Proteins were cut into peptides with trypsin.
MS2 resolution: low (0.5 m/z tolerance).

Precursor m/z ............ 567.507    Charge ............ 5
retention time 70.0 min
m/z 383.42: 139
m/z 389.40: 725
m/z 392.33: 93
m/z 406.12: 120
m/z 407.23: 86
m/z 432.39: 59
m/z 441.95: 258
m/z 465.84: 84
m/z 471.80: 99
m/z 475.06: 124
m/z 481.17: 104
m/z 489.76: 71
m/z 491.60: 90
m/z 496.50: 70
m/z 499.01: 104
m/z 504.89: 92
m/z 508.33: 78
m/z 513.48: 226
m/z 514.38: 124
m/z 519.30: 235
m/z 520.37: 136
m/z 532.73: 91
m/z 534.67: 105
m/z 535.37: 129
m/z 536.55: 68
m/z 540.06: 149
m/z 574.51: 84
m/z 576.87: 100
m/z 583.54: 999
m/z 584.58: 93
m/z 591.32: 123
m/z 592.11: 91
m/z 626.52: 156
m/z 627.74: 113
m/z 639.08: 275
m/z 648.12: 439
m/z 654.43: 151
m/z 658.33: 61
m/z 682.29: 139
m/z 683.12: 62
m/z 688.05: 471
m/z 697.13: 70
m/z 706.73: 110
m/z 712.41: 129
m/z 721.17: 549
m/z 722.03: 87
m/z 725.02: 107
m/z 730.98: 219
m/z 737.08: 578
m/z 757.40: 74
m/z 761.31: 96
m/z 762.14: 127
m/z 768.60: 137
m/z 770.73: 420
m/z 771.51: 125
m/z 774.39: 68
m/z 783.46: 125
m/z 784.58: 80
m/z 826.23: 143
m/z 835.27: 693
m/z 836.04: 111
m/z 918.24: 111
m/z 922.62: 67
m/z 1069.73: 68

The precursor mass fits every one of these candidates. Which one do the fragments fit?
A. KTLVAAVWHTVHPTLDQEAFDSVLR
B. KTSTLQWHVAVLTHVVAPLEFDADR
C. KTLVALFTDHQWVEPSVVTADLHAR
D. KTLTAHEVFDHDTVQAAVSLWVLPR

C, which is KTLVALFTDHQWVEPSVVTADLHAR. The b and y ion matches total 11 for A, 8 for B, 26 for C and 9 for D.

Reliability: 0.99
Interpreted peaks: 383.42: y3+ +HAR; 682.29: y6+ +ADL; 783.46: y7+ +T; 441.95: y8++ +V; 583.54: y11++ +PSV; 648.12: y12++ +E; 432.39: y12+++; 688.05: y18+++; 737.08: y19+++ +F; 513.48: b5+; 626.52: b6+ +L; 721.17: b12++; 770.73: b13++ +V; 835.27: b14++ +E; 683.12: y6+ isotope; 784.58: y7+ isotope